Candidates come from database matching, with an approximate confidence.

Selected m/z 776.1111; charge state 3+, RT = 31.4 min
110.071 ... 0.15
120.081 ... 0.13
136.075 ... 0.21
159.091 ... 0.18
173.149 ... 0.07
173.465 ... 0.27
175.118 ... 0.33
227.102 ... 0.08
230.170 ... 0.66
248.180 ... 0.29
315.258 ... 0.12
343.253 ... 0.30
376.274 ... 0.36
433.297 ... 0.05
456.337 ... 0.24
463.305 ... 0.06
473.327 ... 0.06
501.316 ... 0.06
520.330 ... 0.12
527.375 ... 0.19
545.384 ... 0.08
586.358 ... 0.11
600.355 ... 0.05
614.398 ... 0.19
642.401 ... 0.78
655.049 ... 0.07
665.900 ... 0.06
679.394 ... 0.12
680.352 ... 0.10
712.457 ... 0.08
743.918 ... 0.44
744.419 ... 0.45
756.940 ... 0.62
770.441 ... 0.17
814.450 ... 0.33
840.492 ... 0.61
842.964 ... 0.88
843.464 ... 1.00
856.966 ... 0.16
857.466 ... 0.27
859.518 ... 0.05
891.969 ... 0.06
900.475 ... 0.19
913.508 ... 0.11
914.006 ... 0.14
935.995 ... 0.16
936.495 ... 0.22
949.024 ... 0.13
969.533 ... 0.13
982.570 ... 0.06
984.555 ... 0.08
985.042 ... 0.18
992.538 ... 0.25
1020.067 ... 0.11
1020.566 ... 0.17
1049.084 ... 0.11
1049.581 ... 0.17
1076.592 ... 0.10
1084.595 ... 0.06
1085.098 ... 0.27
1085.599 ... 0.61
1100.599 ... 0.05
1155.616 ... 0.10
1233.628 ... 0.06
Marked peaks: {"y1": 175.118, "y5": 501.316, "y6": 614.398, "y8": 840.492, "y9": 969.533, "y10": 1155.616, "y11++": 756.940, "y13++": 842.964, "y14++": 900.475, "y15++": 935.995, "y16++": 992.538, "b1": 343.253, "b2": 456.337, "b3": 527.375, "b4": 642.401, "b6": 814.450, "b7++": 586.358, "b8++": 679.394, "b9++": 743.918, "b11++": 856.966, "b12++": 913.508, "b13++": 949.024, "b15++": 1020.067, "y14-NH3++": 891.969, "a1": 315.258, "parent-NH3+++": 770.441, "int(EP)": 227.102, "imm. W": 159.091, "intact tag": 230.170, "b9++ M+1": 744.419, "y13++ M+1": 843.464, "b11++ M+1": 857.466, "b12++ M+1": 914.006, "y15++ M+1": 936.495, "b15++ M+1": 1020.566}
Top hit: [+229.1629]-LLAN[+0.9840]GDK[+229.1629]WEPELAAAIR
Match probability: 99%
Modifications: a TMT 6/10/11-plex tag on the N-terminus, deamidation on N4 and a TMT 6/10/11-plex tag on K7
Calculated monoisotopic mass: 2325.3098 Da
Error: +0.7 ppm
Share of listed intensity explained: 72%
Bonds covered: 13 of 16
Protein match: Oxidoreductase-like protein (CTHT_0050220, G0SBG8)
Location: 861-877
Taxon: Chaetomium thermophilum
Precursor neutral mass: 2325.311 Da
Order not shown by the fragments: G5-D6, P10-E11

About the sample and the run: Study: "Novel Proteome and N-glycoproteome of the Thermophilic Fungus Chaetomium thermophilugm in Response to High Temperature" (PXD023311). Sample origin: Thermochaetoides thermophila. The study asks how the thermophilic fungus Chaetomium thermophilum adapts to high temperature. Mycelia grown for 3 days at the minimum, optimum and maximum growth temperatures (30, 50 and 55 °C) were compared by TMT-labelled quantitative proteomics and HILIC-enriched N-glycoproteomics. Sample details: strain: CGMCC 3.17990; material: mycelium; medium: CCM medium; time: 3 days growth; temperature: 30, 50 and 55 °C mixed in one TMT set; fraction: 1. Proteolysis was carried out with trypsin. Instrument = Q Exactive Plus; fragmentation = HCD.